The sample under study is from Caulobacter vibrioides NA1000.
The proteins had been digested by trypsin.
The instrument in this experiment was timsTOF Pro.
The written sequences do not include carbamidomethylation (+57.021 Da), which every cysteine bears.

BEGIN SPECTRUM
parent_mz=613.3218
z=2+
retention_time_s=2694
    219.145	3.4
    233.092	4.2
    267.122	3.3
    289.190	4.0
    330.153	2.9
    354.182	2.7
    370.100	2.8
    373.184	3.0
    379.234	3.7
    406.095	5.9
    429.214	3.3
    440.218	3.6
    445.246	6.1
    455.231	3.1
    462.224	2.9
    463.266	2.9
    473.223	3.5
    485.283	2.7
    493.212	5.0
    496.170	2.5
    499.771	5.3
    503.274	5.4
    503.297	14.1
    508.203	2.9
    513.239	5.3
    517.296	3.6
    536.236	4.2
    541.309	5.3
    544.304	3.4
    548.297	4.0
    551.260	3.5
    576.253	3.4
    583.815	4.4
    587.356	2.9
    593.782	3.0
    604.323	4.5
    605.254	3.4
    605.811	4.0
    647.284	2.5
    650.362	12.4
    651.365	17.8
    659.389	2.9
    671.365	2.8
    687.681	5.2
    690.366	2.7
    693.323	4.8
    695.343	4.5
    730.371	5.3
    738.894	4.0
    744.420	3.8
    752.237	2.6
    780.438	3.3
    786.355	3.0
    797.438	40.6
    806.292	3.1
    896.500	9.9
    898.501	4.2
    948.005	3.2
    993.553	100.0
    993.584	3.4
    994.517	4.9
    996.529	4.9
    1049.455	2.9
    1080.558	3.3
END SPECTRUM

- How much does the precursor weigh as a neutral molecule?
  The calculation (m/z − 1.00728) × 2 returns 1224.629 Da.

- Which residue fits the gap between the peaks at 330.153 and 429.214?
  The spacing of 99.061 matches valine (V), whose residue mass is 99.068.

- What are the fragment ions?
  503.30 -> y5, 650.36 -> y6 +F, 797.44 -> y7 +F, 896.50 -> y8 +V, 993.55 -> y9 +P, 233.09 -> b2 +MT, 330.15 -> b3 +P, 429.21 -> b4 +V, 485.28 -> y5-H2O, 604.32 -> parent-H2O^2, 445.25 -> int. TPVF

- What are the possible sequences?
  MTPVFFGSALR 99%

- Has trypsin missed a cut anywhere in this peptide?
  Zero.

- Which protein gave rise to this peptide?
  Peptide chain release factor 3 (prfC, A0A0H3C769), residues 252 to 262.

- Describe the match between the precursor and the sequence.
  Error -2.8 ppm vs. calculated m/z 613.3235.